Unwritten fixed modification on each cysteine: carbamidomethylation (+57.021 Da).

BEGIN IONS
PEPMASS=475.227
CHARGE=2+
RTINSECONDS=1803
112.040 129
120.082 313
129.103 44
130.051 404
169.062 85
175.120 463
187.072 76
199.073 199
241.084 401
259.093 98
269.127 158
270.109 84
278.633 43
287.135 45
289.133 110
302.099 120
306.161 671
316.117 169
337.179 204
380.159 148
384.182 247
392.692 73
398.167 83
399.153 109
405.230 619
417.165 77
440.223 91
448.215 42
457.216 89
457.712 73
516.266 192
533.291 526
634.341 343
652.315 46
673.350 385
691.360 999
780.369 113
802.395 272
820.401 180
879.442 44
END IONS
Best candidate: (ac)-SEGTQVMR (confidence 99%)
Modifications: acetylation on the N-terminus; Calculated monoisotopic mass: 948.4335 Da; Precursor neutral mass: 948.439 Da; Residues the ladder does not order: none
Ions assigned:
y_6: 691.360
y_2: 306.161
y_3: 405.230
y_4: 533.291
y_1: 175.120
b_1: 130.051
b_2-18: 241.084
y_6-18: 673.350
y_5: 634.341
y_7-18: 802.395
y_6-18^2: 337.179
y_4-17: 516.266
y_7: 820.401
b_3: 316.117
int. GTQ-18: 269.127
y_2-17: 289.133
b_4-18: 399.153
b_2: 259.093
int. EG-18: 169.062
b_4: 417.165
int. EG: 187.072
int. GTQ: 287.135

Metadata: Sample organism: Homo sapiens. Dissociation method: HCD.